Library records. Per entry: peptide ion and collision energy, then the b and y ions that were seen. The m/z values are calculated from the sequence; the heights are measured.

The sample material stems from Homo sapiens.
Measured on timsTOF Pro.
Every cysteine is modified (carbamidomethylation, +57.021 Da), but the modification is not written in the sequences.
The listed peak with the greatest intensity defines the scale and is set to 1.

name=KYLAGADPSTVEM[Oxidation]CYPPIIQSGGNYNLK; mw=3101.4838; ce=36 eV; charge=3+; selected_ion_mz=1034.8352
476.287=0.647 [b4]
700.880=0.512 [y13++]
765.389=0.300 [y7]
770.345=0.959 [b14++]
852.421=0.441 [y8]
980.480=0.453 [y9]
1004.505=0.241 [b10]
1005.471=0.488 [b18++]
1062.013=0.335 [b19++]
1103.573=0.229 [b11]
1126.042=1.000 [b20++]
1232.616=0.206 [b12]
END

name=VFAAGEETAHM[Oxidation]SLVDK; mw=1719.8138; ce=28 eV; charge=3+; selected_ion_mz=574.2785
318.181=0.626 [b3]
561.324=0.659 [y5]
573.777=1.000 [y10++]
575.282=0.244 [b6]
638.298=0.715 [y11++]
666.809=0.967 [y12++]
702.327=0.951 [y13++]
708.360=0.715 [y6]
737.846=0.813 [y14++]
811.380=0.610 [y15++]
845.419=0.163 [y7]
1017.503=0.496 [y9]
END

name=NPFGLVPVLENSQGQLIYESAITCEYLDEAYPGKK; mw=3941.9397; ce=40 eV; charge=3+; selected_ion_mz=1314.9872
416.193=1.000 [b4]
429.282=0.844 [y4]
529.277=1.000 [b5]
628.345=0.115 [b6]
END

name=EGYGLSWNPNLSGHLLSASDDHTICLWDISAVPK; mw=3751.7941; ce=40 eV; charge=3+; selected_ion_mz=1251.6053
244.166=1.000 [y2]
501.303=1.000 [y5]
793.352=0.649 [b7]
1188.608=0.746 [y10]
1189.594=0.790 [y21++]
END

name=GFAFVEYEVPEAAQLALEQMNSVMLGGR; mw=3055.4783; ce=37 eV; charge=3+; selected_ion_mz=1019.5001
533.286=0.581 [y5]
651.314=1.000 [b6]
719.387=0.850 [y7]
943.420=0.613 [b8]
1042.488=0.946 [b9]
END

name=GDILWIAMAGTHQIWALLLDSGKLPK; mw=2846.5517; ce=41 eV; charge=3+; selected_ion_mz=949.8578
698.387=0.424 [b6]
857.509=0.870 [y8]
860.001=0.652 [y15++]
1040.075=0.511 [y19++]
1075.593=1.000 [y20++]
1132.135=0.750 [y21++]
END

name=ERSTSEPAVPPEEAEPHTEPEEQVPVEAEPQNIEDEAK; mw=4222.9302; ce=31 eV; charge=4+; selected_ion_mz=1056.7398
479.235=0.452 [b9++]
522.254=1.000 [y9++]
586.775=0.357 [y10++]
591.262=0.303 [y5]
690.305=0.583 [b6]
784.876=0.524 [y14++]
818.389=0.339 [y7]
898.439=0.226 [y16++]
957.464=0.387 [b9]
1043.500=0.303 [y9]
1172.543=0.125 [y10]
1328.604=0.363 [b24++]
END

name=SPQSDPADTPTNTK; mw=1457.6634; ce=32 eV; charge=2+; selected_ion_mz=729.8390
313.151=0.685 [b3]
400.183=0.831 [b4]
515.210=1.000 [b5]
560.304=0.692 [y5]
661.352=0.069 [y6]
683.299=0.138 [b7]
798.326=0.431 [b8]
944.468=0.600 [y9]
1059.495=0.738 [y10]
1146.527=0.215 [y11]
END